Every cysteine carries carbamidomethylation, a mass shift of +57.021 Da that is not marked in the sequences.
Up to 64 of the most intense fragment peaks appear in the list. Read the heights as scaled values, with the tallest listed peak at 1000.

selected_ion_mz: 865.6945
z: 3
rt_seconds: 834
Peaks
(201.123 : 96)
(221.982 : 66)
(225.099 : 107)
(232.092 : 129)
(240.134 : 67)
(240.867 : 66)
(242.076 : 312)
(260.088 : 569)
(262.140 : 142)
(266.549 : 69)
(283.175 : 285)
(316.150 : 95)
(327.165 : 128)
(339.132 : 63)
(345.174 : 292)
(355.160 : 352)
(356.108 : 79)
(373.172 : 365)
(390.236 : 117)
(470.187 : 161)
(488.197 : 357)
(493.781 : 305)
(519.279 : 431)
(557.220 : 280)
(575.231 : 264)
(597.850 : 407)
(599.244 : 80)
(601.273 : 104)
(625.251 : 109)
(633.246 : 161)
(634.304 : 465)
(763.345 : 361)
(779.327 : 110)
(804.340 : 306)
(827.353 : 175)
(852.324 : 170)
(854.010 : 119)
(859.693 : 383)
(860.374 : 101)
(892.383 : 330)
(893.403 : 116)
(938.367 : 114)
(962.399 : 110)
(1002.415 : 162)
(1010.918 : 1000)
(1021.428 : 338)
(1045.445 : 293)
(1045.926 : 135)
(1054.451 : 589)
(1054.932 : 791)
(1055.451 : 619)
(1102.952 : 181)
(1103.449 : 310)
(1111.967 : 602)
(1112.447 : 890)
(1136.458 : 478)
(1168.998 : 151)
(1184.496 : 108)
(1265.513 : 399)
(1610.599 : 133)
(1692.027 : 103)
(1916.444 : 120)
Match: N[+0.9840]GSLDSPGKQDTEEDEEEDEKDK
Estimated probability: 0.99
Mods: deamidation on N1
Molecular formula: C102H159N27O52
Matched intensity: 68%
Bond coverage: 17 of 22
Protein: Nuclear migration protein nudC (NUDC, Q9Y266)
Residues: 134-156
Organism: Homo sapiens
Observed mass: 2594.062 Da
Residues the ladder does not order: G2-S3, G8-Q10, D11-T12, D22-K23
Peak annotations: 201.123 [SL internal]; 232.092 [a3]; 242.076 [b3-H2O]; 260.088 [b3]; 262.140 [y2]; 283.175 [PGK internal]; 316.150 [SLD internal]; 345.174 [a4]; 355.160 [b4-H2O]; 373.172 [b4]; 390.236 [y3]; 470.187 [b5-H2O]; 488.197 [b5]; 519.279 [y4]; 557.220 [b6-H2O]; 575.231 [b6]; 601.273 [b12^2]; 633.246 [y10^2]; 634.304 [y5]; 763.345 [y6]; 779.327 [b15-NH3^2]; 827.353 [y22^3]; 859.693 [p-H2O^3]; 892.383 [y7]; 962.399 [y16^2]; 1002.415 [y17-NH3^2]; 1010.918 [y17^2]; 1021.428 [y8]; 1045.445 [y18-H2O^2]; 1045.926 [y18-NH3^2]; 1054.451 [y18^2]; 1102.952 [y19-H2O^2]; 1103.449 [y19-NH3^2]; 1111.967 [y19^2]; 1136.458 [y9]; 1184.496 [b12-NH3]; 1265.513 [y10]; 1610.599 [y13]

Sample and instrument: The sample was taken from Homo sapiens. Conditions of this sample: run type: fraction series; strain: MHCC97H; material: cells; health: hepatocellular carcinoma; method: Q Exactive, data-dependent LC-MS/MS; fraction: fraction 2. The method of fragmentation was HCD.